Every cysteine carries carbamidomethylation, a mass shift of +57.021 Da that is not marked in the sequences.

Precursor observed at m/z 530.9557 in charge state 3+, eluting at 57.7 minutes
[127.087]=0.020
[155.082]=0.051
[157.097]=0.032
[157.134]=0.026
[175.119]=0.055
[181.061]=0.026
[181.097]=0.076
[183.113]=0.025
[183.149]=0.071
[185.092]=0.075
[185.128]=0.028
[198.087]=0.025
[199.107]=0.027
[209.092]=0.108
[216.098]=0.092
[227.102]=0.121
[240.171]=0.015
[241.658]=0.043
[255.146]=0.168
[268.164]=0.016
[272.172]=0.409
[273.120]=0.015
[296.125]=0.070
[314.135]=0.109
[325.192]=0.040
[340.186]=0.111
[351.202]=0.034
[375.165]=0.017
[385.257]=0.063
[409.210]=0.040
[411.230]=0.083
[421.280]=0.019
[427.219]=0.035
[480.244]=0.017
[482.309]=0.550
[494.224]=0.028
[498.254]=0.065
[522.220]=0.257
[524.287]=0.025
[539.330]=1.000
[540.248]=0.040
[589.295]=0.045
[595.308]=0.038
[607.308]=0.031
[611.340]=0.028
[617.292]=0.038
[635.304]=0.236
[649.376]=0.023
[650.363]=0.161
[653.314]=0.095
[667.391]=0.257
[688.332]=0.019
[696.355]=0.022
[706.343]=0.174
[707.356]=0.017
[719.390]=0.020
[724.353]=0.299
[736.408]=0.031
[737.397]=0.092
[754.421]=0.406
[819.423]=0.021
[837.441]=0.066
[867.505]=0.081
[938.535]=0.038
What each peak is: 175.119 y1+ +R, 272.172 y2+ +P, 385.257 y3+ +I, 482.309 y4+ +P, 241.658 y4++, 539.330 y5+ +G, 667.391 y6+ +Q, 754.421 y7+ +S, 867.505 y8+ +L, 938.535 y9+ +A, 227.102 b2+ +EP, 314.135 b3+ +S, 653.314 b6+ +PEL, 724.353 b7+ +A, 837.441 b8+ +L, 255.146 y2-NH3+, 650.363 y6-NH3+, 736.408 y7-H2O+, 737.397 y7-NH3+, 209.092 b2-H2O+, 296.125 b3-H2O+, 522.220 b5-H2O+, 635.304 b6-H2O+, 706.343 b7-H2O+, 819.423 b8-H2O+, 199.107 a2+, 696.355 a7+, 127.087 internal-GP-CO, 155.082 internal-GP, 157.097 internal-PS-CO, 157.134 internal-LA-CO, 185.092 internal-PS, 185.128 internal-LA, 198.087 internal-SQ-H2O, 216.098 internal-SQ, 268.164 internal-GPI, 273.120 internal-SQG, 340.186 internal-PEL, 427.219 internal-SPEL, 595.308 internal-PSPELA, 611.340 internal-PELALS
Suggested sequence: EPSPELALSQGPIPR
Probability correct: 99%
PTMs: none
Precursor error: +2.5 ppm
Explained intensity: 87%
Cleavages seen: 11 of 14
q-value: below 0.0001
Organism: Sordaria macrospora
Observed mass: 1589.845 Da

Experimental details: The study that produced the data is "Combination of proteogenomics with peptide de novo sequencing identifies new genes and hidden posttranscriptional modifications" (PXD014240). The sample is from Sordaria macrospora. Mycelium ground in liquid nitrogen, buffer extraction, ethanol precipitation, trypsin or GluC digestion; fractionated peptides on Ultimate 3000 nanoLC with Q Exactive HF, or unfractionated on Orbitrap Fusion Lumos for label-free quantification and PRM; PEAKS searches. Proteins were subjected to digestion with trypsin.